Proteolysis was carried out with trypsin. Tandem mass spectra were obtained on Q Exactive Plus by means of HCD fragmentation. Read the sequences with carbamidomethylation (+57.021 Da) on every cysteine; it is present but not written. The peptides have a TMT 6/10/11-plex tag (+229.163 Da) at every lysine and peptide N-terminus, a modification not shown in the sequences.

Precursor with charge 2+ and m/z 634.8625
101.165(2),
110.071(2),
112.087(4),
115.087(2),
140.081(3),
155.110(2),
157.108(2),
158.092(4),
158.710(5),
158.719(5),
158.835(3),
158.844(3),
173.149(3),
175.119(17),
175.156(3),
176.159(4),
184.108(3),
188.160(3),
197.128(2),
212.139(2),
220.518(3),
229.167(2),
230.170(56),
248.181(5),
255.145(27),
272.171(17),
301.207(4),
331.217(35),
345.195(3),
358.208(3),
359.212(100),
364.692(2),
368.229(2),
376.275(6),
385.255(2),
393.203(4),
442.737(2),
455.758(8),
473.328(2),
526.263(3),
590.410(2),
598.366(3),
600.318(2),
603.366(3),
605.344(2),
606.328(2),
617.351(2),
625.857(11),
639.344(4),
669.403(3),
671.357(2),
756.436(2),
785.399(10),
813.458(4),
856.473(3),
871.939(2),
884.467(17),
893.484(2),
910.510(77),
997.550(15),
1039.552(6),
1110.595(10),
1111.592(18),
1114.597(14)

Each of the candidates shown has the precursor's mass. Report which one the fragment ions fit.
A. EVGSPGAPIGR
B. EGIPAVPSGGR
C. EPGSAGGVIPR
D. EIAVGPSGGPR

Select C (EPGSAGGVIPR).

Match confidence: 0.99
Annotation: {"112.087": "Imm-R-NH3", "157.108": "y_1-H2O+", "158.092": "y_1-NH3+", "175.119": "y_1+", "230.170": "whole tag", "255.145": "y_2-NH3+", "272.171": "y_2+", "331.217": "a_1+", "359.212": "b_1+", "368.229": "y_3-NH3+", "385.255": "y_3+", "455.758": "y_10++", "598.366": "y_6+", "600.318": "b_4+", "625.857": "prec-H2O++", "669.403": "y_7+", "671.357": "b_5+", "756.436": "y_8+", "785.399": "b_7+", "813.458": "y_9+", "856.473": "a_8+", "884.467": "b_8+", "893.484": "y_10-NH3+", "910.510": "y_10+", "997.550": "b_9+"}